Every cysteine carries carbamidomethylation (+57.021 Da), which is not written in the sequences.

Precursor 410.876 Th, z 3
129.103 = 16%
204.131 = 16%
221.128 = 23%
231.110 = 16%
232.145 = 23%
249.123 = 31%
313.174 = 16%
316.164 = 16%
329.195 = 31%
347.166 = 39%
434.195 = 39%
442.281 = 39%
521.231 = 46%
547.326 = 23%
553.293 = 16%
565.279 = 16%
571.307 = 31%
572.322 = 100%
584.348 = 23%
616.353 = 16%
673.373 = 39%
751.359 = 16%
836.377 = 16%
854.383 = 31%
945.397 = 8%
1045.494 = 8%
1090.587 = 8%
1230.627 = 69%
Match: TFKVAYSSDGR - 99%
Calculated mass: 1229.6041 Da
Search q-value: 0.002
Order taken from the database: K3-A5, D9-R11
Interpreted peaks:
129.103 = 16% unknown
204.131 = 16% unknown
221.128 = 23% a2
231.110 = 16% b2-H2O
232.145 = 23% unknown
249.123 = 31% b2
313.174 = 16% unknown
316.164 = 16% unknown
329.195 = 31% unknown
347.166 = 39% y3
434.195 = 39% y4
442.281 = 39% unknown
521.231 = 46% y5
547.326 = 23% b5
553.293 = 16% unknown
565.279 = 16% y10++
571.307 = 31% unknown
572.322 = 100% unknown
584.348 = 23% unknown
616.353 = 16% unknown
673.373 = 39% unknown
751.359 = 16% unknown
836.377 = 16% y8-H2O
854.383 = 31% unknown
945.397 = 8% unknown
1045.494 = 8% unknown
1090.587 = 8% unknown
1230.627 = 69% unknown

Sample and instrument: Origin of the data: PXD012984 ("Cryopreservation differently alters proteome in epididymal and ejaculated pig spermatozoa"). The analysed material came from Sus scrofa domesticus. Protease used: trypsin. Acquisition was done on TripleTOF 5600.